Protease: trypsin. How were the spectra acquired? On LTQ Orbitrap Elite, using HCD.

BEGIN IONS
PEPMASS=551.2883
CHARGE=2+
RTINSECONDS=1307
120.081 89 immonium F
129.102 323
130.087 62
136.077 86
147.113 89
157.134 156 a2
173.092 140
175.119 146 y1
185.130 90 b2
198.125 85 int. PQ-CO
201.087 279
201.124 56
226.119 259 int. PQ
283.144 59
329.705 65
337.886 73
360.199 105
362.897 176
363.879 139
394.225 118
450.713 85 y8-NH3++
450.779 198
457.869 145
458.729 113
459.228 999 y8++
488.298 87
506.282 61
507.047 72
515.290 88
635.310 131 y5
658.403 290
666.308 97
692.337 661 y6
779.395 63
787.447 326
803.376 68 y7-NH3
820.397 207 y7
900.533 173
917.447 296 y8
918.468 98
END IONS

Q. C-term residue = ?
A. Arginine [R].

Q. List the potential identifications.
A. LAPQGPEFSR
Confidence: 0.99